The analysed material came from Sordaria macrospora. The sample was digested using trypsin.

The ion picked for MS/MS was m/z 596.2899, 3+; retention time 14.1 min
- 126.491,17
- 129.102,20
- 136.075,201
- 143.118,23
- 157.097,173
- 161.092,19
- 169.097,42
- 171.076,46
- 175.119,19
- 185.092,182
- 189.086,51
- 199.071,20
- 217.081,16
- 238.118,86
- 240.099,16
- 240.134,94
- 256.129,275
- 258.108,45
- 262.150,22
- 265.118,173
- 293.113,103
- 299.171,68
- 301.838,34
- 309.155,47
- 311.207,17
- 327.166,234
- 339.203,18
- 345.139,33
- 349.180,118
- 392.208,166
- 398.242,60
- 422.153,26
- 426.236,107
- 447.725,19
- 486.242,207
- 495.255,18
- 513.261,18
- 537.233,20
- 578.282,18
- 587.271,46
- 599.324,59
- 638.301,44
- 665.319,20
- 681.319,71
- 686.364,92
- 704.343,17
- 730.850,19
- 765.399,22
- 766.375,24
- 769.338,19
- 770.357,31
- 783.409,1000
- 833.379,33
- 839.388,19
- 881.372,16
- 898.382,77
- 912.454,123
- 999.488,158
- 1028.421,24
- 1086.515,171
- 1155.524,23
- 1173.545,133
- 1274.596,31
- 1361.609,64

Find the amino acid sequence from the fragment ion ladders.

From precursor m/z 596.2899 and charge 3+, the neutral mass comes to 1785.848 Da.

y ions in order from the C-terminus, measured from water plus a proton (19.018):
y1 175.119: +156.101 = R
y2 262.150: +87.031 = S
y3 349.180: +87.030 = S
y4 486.242: +137.062 = H
y5 599.324: +113.082 = L/I
y6 686.364: +87.040 = S
y7 783.409: +97.045 = P
y8 912.454: +129.045 = E
y9 999.488: +87.034 = S
y10 1086.515: +87.027 = S
y11 1173.545: +87.030 = S
y12 1274.596: +101.051 = T
y13 1361.609: +87.013 = S
Going from the last y ion to the whole peptide (MH+): 425.25 = a gap (residues unknown)

Start at 1.007 (a proton) and follow the b series from the N-terminus:
b2 185.092: +184.085 = possibly P + S (order not shown)
b3 256.129: +71.037 = A
b4 327.166: +71.037 = A
b5 426.236: +99.070 = V
b6 513.261: +87.025 = S

Putting the steps together: <gap 184.085>AAVSTSSSEPSLHSSR. This is not a full sequence. I and L are not distinguished.

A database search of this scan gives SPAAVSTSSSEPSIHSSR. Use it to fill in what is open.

- SP: calculated 184.085, observed 184.085
The peptide's calculated mass is 1785.849 Da.

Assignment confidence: firm, 99%
Matched peaks: 175.119 [y1], 262.150 [y2], 349.180 [y3], 486.242 [y4], 599.324 [y5], 686.364 [y6], 783.409 [y7], 392.208 [y7^2+], 912.454 [y8], 999.488 [y9], 1086.515 [y10], 1173.545 [y11], 587.271 [y11^2+], 1274.596 [y12], 1361.609 [y13], 681.319 [y13^2+], 730.850 [y14^2+], 766.375 [y15^2+], 185.092 [b2], 256.129 [b3], 327.166 [b4], 426.236 [b5], 513.261 [b6], 765.399 [y7-H2O], 447.725 [y8-H2O^2+], 1155.524 [y11-H2O], 238.118 [b3-H2O], 309.155 [b4-H2O], 495.255 [b6-H2O], 770.357 [b9-H2O], 157.097 [a2], 299.171 [a4], 398.242 [a5], 161.092 [ST-CO internal], 169.097 [PA internal], 171.076 [ST-H2O internal], 189.086 [ST internal], 199.071 [SE-H2O internal], 217.081 [SE internal], 240.134 [PAA internal], 339.203 [PAAV internal]